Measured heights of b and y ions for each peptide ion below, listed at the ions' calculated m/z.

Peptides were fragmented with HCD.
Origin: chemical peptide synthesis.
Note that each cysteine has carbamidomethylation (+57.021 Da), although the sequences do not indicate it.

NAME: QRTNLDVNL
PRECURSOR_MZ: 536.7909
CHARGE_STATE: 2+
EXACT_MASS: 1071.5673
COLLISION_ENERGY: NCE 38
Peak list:
132.102	100 y1
246.145	4 y2
500.258	7 b4
613.342	4 b5
687.367	5 y6
728.369	60 b6
827.437	3 b7
941.480	4 b8

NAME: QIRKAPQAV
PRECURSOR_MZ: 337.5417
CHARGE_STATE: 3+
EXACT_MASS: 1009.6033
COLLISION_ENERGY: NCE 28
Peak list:
118.086	100 y1
189.123	33 y2
347.722	49 b6^2+
398.251	23 b3
411.751	21 b7^2+
447.269	9 b8^2+
526.346	5 b4
597.383	22 b5
694.436	5 b6

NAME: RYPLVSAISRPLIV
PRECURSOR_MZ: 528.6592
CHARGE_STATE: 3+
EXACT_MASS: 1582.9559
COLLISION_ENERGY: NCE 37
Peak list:
118.086	33 y1
209.116	5 b3^2+
231.170	13 y2
320.172	35 b2
358.708	5 b6^2+
417.224	4 b3
441.307	8 y4
530.309	100 b4
572.335	25 b10^2+
597.408	9 y5
620.862	7 b11^2+
629.377	39 b5
677.404	58 b12^2+
684.440	65 y6
716.409	18 b6
733.946	14 b13^2+
787.446	28 b7
797.524	40 y7
868.561	22 y8
955.594	49 y9

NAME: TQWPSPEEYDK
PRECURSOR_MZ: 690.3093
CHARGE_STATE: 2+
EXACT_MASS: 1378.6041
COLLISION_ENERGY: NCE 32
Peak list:
147.113	3 y1
230.114	100 b2
262.140	3 y2
390.674	1 y6^2+
416.193	9 b3
425.203	7 y3
434.190	1 y7^2+
482.717	5 y8^2+
513.246	1 b4
554.246	8 y4
575.756	5 y9^2+
683.288	2 y5
780.341	37 y6
867.373	14 y7
964.426	75 y8
1150.505	27 y9

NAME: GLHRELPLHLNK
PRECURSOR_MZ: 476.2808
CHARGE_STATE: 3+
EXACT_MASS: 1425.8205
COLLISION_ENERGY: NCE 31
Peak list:
147.113	56 y1
171.113	21 b2
256.153	22 y4^2+
261.156	38 y2
297.161	60 b5^2+
308.172	15 b3
353.703	100 b6^2+
361.221	50 y6^2+
374.240	35 y3
402.230	50 b7^2+
417.763	9 y7^2+
458.772	18 b8^2+
511.299	74 y4
527.301	63 b9^2+
560.335	14 y9^2+
583.843	23 b10^2+
593.315	49 b5
624.383	24 y5
628.865	72 y10^2+
640.865	20 b11^2+
706.399	70 b6
721.436	70 y6
916.536	47 b8

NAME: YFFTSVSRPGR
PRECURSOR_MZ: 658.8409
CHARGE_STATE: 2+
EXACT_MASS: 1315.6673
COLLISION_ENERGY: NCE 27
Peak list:
175.119	26 y1
311.139	100 b2
329.193	84 y3
336.201	4 y6^2+
379.717	9 y7^2+
430.241	17 y8^2+
458.207	24 b3
485.294	7 y4
503.775	80 y9^2+
559.255	12 b4
572.326	26 y5
577.309	45 y10^2+
646.287	3 b5
671.395	15 y6
745.356	3 b6
758.427	27 y7
859.474	37 y8
988.489	51 b8
1006.543	31 y9
1142.563	14 b10

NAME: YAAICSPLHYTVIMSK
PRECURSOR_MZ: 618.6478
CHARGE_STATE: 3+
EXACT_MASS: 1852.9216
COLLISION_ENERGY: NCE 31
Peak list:
147.113	14 y1
234.145	40 y2
235.108	100 b2
306.145	44 b3
365.185	32 y3
419.229	3 b4
478.269	17 y4
489.758	15 y8^2+
546.299	3 y9^2+
577.338	5 y5
594.826	32 y10^2+
638.342	31 y11^2+
678.385	11 y6
718.357	88 y12^2+
774.899	40 y13^2+
810.418	86 y14^2+
841.449	25 y7
845.936	35 y15^2+
978.508	22 y8
1013.487	3 b9
1091.592	4 y9
1188.645	33 y10
1275.677	19 y11
1435.707	12 y12

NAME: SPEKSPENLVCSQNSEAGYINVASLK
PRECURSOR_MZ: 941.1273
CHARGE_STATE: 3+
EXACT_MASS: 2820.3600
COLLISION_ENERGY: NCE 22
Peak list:
147.113	8 y1
185.092	3 b2
260.197	6 y2
314.135	7 b3
347.229	22 y3
418.266	33 y4
435.204	6 b8^2+
442.230	16 b4
491.746	26 b9^2+
517.334	9 y5
529.262	21 b5
541.280	21 b10^2+
621.295	16 b11^2+
631.377	33 y6
664.811	9 b12^2+
683.354	5 y13^2+
728.840	17 b13^2+
744.461	33 y7
747.383	6 y14^2+
755.357	11 b7
785.862	30 b14^2+
790.899	9 y15^2+
829.378	24 b15^2+
869.400	9 b8
870.915	36 y16^2+
893.899	39 b16^2+
920.449	28 y17^2+
929.418	50 b17^2+
957.929	11 b18^2+
964.546	100 y9
982.484	32 b9
1035.583	68 y10
1039.460	7 b19^2+
1081.552	48 b10
1096.002	7 b20^2+
1147.060	7 y21^2+
1164.626	30 y11
1202.558	8 b22^2+
1238.076	4 b23^2+
1241.583	13 b11
1251.658	37 y12
1328.615	6 b12
1365.701	30 y13
1456.674	5 b13
1580.792	9 y15
1740.822	9 y16

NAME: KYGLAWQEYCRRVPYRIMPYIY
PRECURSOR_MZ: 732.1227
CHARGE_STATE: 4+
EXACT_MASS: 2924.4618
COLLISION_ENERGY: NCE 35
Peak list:
182.081	64 y1
292.166	9 b2
295.165	16 y2
349.187	2 b3
462.271	2 b4
533.308	2 b5
555.281	5 y4
650.667	5 y14^3+
686.322	2 y5
719.388	3 b6
735.900	3 y11^2+
791.070	2 b18^3+
798.394	4 y17^3+
799.406	5 y6
822.073	10 y18^3+
823.421	8 b19^3+
847.446	2 b7
859.768	6 y19^3+
877.775	14 b20^3+
878.775	100 y20^3+
915.470	4 b21^3+
933.130	88 y21^3+
975.497	3 y14^2+
976.489	3 b8
1120.581	2 b17^2+
1197.088	2 y17^2+
1215.623	3 y9